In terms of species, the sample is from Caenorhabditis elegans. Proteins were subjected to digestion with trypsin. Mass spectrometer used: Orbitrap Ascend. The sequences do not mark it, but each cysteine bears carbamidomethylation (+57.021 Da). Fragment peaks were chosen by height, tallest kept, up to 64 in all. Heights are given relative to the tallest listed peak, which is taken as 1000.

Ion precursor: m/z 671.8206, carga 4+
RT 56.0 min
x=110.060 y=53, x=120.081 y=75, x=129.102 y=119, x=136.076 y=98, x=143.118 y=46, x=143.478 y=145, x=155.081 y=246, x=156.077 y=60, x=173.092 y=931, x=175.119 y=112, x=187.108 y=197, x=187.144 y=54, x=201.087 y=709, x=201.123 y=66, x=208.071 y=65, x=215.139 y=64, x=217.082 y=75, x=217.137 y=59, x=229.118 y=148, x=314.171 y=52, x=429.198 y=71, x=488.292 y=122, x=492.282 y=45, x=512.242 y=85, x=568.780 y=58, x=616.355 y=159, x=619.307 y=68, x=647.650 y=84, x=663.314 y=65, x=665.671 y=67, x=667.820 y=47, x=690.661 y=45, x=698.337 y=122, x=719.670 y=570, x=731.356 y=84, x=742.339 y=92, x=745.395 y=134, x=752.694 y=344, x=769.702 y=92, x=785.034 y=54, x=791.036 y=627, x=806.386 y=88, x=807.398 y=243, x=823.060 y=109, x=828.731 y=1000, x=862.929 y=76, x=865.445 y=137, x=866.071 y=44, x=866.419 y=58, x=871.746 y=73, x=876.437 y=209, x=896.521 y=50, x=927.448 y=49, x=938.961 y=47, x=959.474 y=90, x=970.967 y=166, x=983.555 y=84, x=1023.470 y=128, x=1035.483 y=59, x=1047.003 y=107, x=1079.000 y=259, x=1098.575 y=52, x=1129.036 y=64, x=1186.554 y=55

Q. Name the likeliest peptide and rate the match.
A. AELDVSESELKDMTIM[Oxidation]MEQGQKR
Match confidence: confident
Not ruled out: nothing close

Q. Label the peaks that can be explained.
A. {"a2+": 173.092, "y1+": 175.119, "VS internal": 187.108, "TI-CO internal": 187.144, "b2+": 201.087, "LD-CO internal": 201.123, "TI internal": 215.139, "SE internal": 217.082, "LD internal": 229.118, "b3+": 314.171, "b4+": 429.198, "y4+": 488.292, "y8++": 512.242, "y9++": 568.780, "y5+": 616.355, "y10++": 619.307, "y16+++": 647.650, "y17+++": 690.661, "y18+++": 719.670, "y12++": 742.339, "y6+": 745.395, "y19+++": 752.694, "y20+++": 791.036, "y13++": 806.386, "y21+++": 828.731, "y14++": 862.929, "y22+++": 871.746, "y7+": 876.437, "y15++": 927.448, "y16-CH4SO++": 938.961, "y8-CH4SO+": 959.474, "y16++": 970.967, "y8+": 1023.470, "y17++": 1035.483, "y18-CH4SO++": 1047.003, "y18++": 1079.000}

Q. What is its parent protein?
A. Chromosome condensation protein dpy-27 (dpy-27, P48996), residues 506 to 528.

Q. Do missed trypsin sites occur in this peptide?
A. Yes: after K11 and K22 (2 in all).

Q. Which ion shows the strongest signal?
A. Ion y21+++ is the peak at m/z 828.731: the last 21 residues (LDVSESELKDMTIMMEQGQKR), charge 3+.

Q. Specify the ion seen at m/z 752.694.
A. The peak at m/z 752.694 is the ion y19+++, which here means the last 19 residues (VSESELKDMTIMMEQGQKR), charge 3+.